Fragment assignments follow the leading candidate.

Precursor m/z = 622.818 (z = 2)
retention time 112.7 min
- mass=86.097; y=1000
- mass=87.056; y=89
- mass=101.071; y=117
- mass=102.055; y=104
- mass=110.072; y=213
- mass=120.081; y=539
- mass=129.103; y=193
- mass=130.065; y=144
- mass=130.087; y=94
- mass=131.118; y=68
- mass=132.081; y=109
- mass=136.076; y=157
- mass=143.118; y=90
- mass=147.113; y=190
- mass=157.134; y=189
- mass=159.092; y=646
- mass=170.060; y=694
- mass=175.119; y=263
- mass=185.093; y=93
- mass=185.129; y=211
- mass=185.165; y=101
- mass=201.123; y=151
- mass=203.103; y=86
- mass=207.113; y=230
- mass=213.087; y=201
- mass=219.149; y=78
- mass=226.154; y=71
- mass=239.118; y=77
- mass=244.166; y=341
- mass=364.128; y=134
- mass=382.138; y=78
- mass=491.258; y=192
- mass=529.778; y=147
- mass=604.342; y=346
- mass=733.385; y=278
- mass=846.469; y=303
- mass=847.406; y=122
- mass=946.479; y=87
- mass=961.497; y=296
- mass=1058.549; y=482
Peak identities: 175.119 y1, 491.258 y4, 604.342 y5, 733.385 y6, 846.469 y7, 961.497 y8, 1058.549 y9, 529.778 y9(2+), 185.093 internal PD-CO, 201.123 internal LS, 213.087 internal PD, 86.097 imm(L/I), 101.071 imm(Q), 102.055 imm(E), 159.092 imm(W)
Putative IDs:
1. WPDLELSQTR	high
Chemical formula: C55H85N15O18; Theoretical neutral mass: 1243.6197 Da; Explained intensity: 51%; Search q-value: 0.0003; Protein: 26S proteasome non-ATPase regulatory subunit 6 (rpn-7, Q20585); Protein positions: 26-35; Taxon: Caenorhabditis elegans

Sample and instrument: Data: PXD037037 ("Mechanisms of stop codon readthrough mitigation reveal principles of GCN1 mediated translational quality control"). The study's record names Caenorhabditis elegans and Homo sapiens. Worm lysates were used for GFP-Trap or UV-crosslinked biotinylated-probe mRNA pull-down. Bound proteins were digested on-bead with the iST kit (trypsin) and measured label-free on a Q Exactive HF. The peptides result from digestion with trypsin. Peptides were fragmented with HCD and the spectra were recorded on Q Exactive HF.